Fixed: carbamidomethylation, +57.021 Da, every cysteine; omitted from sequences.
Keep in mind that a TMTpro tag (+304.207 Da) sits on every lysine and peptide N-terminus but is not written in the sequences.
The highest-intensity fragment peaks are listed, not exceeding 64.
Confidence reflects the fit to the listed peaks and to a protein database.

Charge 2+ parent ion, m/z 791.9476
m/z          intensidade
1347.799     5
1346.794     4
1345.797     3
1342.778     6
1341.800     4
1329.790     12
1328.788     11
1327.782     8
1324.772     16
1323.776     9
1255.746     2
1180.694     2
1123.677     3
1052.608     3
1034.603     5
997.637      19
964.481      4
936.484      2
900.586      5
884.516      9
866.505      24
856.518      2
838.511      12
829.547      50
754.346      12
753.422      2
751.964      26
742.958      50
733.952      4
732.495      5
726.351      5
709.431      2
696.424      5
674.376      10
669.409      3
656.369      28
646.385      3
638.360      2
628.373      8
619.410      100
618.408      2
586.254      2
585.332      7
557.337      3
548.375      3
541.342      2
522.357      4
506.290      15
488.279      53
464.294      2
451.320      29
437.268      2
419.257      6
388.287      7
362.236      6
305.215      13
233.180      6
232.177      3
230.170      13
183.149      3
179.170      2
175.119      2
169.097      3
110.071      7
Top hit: GGS[+79.9663]PAPLPAK
Confidence: confident, 99%
Modified residues: phosphorylation on S3
Formula: C56[13C]14H118N13[15N]4O21P
Error: +1.9 ppm
Intensity explained: 64%
Protein match: BRD4-interacting chromatin-remodeling complex-associated protein (BICRA, Q9NZM4)
Taxon: Homo sapiens
Observed mass: 1581.881 Da
Matched peaks: 169.097 -> PA internal, 305.215 -> intact tag, 362.236 -> b1, 419.257 -> b2, 451.320 -> y1, 488.279 -> b3-H3PO4, 522.357 -> y2, 585.332 -> b4-H3PO4, 586.254 -> b3, 619.410 -> y3, 656.369 -> b5-H3PO4, 726.351 -> a5, 732.495 -> y4, 742.958 -> parent-H3PO4²⁺, 753.422 -> b6-H3PO4, 754.346 -> b5, 829.547 -> y5, 866.505 -> b7-H3PO4, 900.586 -> y6, 936.484 -> a7, 964.481 -> b7, 997.637 -> y7, 1034.603 -> b9-H3PO4, 1123.677 -> y9-H3PO4

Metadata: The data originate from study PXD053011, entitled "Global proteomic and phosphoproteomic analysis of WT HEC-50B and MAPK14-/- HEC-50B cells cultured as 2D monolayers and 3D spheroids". Sample organism: Homo sapiens. Experimental condition: strain: HEC-50B; material: cells; time: 12 days culture; extract: phosphopeptides (Fe-NTA enrichment); mixed conditions: wild type and MAPK14 knockout, 2D monolayer and 3D spheroid; fraction: 4. Cleaved with trypsin. For these measurements the instrument was Orbitrap Exploris 480 and fragmentation was done by HCD.